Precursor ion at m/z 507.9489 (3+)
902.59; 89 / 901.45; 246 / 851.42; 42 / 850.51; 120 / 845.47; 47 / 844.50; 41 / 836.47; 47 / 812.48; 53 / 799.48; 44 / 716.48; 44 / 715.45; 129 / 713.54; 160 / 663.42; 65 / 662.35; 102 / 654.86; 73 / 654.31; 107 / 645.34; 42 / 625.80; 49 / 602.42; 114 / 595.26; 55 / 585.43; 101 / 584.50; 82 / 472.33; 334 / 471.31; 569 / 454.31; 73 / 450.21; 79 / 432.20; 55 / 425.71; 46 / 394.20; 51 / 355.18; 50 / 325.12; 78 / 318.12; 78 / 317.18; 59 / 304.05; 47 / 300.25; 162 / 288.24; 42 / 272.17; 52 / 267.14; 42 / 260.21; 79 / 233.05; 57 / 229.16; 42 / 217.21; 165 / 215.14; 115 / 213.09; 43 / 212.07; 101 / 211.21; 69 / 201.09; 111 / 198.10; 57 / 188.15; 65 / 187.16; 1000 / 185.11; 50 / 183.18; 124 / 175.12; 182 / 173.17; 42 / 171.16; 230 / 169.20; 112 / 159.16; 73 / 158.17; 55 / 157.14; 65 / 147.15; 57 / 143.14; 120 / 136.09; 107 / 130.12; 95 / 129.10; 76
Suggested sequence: TLGSAELHQLPSLR - 0.99
Modifications: none | Calculated mass: 1520.8311 Da | Error: -4.1 ppm | Share of listed intensity explained: 36% | Bonds covered: 8 of 13 | From protein: Insulin-degrading enzyme (AB1Y20_006018, A0AB34J1H0) | Neutral mass: 1520.825 Da | Residues whose order the peaks leave open: T1-L2, S4-L7, P11-S12
Marked peaks:
| m/z | ion |
|---|---|
| 187.16 | a2 |
| 472.33 | y4 |
| 175.12 | y1 |
| 713.54 | y6 |
| 850.51 | y7 |
| 215.14 | b2 |
| 654.31 | y12^2 or b7-18 |
| 585.43 | y5 |
| 454.31 | y4-18 |
| 157.14 | y1-18 |
| 272.17 | b3 |
| 625.80 | y11^2 |
| 425.71 | y7^2 |
| 288.24 | y2 |
| 851.42 | y7 isotope |

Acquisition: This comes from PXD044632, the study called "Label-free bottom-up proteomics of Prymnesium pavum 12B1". Organism of origin: Prymnesium parvum. The sample: strain: 12B1; material: lyophilized cell pellet; extract: tryptic peptides (urea/SDS lysate). The peptides come from proteins digested with trypsin. For these measurements the instrument was Orbitrap Fusion and fragmentation was done by HCD. Fragment masses are of low resolution, good to about 0.5 m/z.